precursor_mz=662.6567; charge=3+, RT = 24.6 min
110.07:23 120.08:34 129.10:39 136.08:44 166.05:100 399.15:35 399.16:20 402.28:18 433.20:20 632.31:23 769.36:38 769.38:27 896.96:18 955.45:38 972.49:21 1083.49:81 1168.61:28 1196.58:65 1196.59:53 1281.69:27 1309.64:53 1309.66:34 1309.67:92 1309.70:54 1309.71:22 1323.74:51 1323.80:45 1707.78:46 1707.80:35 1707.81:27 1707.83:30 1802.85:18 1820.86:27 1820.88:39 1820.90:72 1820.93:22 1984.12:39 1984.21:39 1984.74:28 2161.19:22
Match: FREAQHWQLLPEDGIM(ox)
Confidence: 90%
Modifications: oxidation on M16
Calculated monoisotopic mass: 1984.9465 Da
Precursor mass error: +0.9 ppm
Share of listed intensity explained: 37%
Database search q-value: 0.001
Order not fixed by the main ion series: F1-Q5, Q8-L9, P11-G14
Matched peaks:
ion	m/z
y1+	166.05
b5+	632.31
b6+	769.38
b7+	955.45
b9+	1196.59
b10+	1309.67
b14+	1707.83
b15+	1820.90
y15-H2O+	1820.88
internal-PEDG	399.15
imm. H	110.07
imm. F	120.08

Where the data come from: The sample material stems from Homo sapiens. Take into account that no protease digestion was applied to these peptides. Spectrometer: TripleTOF 5600.